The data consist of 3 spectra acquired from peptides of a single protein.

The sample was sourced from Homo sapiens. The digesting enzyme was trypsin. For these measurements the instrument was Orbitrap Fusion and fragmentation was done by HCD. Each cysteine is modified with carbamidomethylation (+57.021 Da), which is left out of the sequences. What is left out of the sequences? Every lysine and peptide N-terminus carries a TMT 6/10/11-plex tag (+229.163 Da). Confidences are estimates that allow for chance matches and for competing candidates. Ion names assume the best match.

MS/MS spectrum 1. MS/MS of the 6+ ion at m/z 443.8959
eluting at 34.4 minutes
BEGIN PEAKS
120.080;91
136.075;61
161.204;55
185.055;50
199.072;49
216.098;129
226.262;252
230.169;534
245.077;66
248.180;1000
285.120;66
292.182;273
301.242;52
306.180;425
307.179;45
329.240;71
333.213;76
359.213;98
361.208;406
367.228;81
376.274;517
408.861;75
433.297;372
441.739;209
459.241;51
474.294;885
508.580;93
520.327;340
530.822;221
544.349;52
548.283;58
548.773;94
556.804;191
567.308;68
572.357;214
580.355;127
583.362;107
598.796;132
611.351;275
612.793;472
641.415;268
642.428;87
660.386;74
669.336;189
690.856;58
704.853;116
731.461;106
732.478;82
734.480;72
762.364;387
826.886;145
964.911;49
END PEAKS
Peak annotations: {"y1 +K": 376.274, "y2 +G": 433.297, "y3 +S": 520.327, "b1 +H": 367.228, "b3 +AE": 567.308, "b8(2+)": 612.793, "b8(3+)": 408.861, "b9(2+) +L": 669.336, "b10(2+) +A": 704.853, "b11(2+) +D": 762.364, "b11(3+)": 508.580, "b12(2+) +E": 826.886, "y5-H2O": 660.386, "int ASG": 216.098, "cleaved tag": 230.169}
Assignment: HAEQERDELADEITNSASGK
Probability correct: 99%

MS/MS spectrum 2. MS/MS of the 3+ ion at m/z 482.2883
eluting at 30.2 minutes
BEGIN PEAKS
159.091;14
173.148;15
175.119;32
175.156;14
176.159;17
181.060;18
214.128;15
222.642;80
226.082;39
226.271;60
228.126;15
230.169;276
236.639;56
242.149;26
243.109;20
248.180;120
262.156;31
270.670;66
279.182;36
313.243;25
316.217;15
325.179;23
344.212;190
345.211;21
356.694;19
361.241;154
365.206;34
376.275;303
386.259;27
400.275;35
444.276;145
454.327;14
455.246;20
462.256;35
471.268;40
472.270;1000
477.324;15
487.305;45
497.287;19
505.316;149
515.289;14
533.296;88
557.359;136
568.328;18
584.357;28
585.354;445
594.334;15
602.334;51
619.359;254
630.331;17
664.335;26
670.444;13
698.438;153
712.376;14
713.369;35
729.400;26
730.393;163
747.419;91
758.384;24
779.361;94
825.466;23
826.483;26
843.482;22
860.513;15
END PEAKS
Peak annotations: {"y1 +K": 376.275, "y2 +E": 505.316, "y3 +N": 619.359, "y4 +Q": 747.419, "b1 +N": 344.212, "b2 +Q": 472.270, "b3 +I": 585.354, "b4 +L": 698.438, "y2-H2O": 487.305, "y3-NH3": 602.334, "y4-NH3": 730.393, "y4-H2O(2+)": 365.206, "y5-NH3": 843.482, "b2-NH3": 455.246, "b3-NH3": 568.328, "a1": 316.217, "a2": 444.276, "a3": 557.359, "a4": 670.444, "int QI": 242.149, "int QN": 243.109, "cleaved tag": 230.169}
Assignment: NQILQNEK
Probability correct: 99%

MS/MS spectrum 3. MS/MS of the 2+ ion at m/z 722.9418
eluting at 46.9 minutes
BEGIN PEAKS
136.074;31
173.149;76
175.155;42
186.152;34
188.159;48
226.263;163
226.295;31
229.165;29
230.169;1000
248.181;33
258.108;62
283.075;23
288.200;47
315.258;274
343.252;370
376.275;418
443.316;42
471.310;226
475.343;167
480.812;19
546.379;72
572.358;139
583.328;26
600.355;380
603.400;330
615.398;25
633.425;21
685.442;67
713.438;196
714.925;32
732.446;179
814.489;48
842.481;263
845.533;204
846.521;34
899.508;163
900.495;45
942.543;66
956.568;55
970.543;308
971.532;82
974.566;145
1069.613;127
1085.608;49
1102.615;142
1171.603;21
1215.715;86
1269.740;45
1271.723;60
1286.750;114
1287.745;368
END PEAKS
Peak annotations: {"y1 +K": 376.275, "y2 +V": 475.343, "y3 +A": 546.379, "y4 +G": 603.400, "y5 +E": 732.446, "y6 +L": 845.533, "y7 +E": 974.566, "y8 +Q": 1102.615, "b1 +L": 343.252, "b2 +Q": 471.310, "b3 +E": 600.355, "b4 +L": 713.438, "b5 +E": 842.481, "b6 +G": 899.508, "b7 +A": 970.543, "b8 +V": 1069.613, "y7-H2O": 956.568, "y8-NH3": 1085.608, "b3-NH3": 583.328, "a1": 315.258, "a2": 443.316, "a3": 572.358, "a4": 685.442, "a5": 814.489, "a7": 942.543, "int QE": 258.108, "cleaved tag": 230.169}
Assignment: LQELEGAVK
Probability correct: 99%

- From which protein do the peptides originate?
  Myosin-10 (MYH10, P35580).